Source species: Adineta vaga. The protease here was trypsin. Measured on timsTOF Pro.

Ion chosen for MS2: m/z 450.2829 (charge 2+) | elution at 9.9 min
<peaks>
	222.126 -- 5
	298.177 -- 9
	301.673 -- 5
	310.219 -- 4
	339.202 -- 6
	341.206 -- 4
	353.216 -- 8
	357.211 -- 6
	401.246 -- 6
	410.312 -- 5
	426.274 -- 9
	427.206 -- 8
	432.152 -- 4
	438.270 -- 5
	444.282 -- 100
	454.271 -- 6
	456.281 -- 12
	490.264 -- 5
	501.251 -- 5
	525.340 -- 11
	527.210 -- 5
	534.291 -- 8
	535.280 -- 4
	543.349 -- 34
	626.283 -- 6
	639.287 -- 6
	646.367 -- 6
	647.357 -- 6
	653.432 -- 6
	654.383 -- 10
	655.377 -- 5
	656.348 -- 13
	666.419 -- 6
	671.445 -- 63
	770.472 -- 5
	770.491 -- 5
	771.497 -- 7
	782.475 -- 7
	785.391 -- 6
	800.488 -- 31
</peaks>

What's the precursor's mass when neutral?
898.551 Da, where the mass equals 2 times (m/z − 1.00728).

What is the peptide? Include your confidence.
VEKVPLSK
Confidence: confident, 99%

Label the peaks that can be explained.
| m/z | ion |
|---|---|
| 298.18 | internal PLS |
| 339.20 | b3-H2O |
| 357.21 | b3 |
| 426.27 | y4-H2O |
| 438.27 | b4-H2O |
| 444.28 | y4 |
| 456.28 | b4 |
| 525.34 | y5-H2O |
| 543.35 | y5 |
| 653.43 | y6-H2O |
| 666.42 | b6 |
| 671.45 | y6 |
| 782.48 | y7-H2O |
| 800.49 | y7 |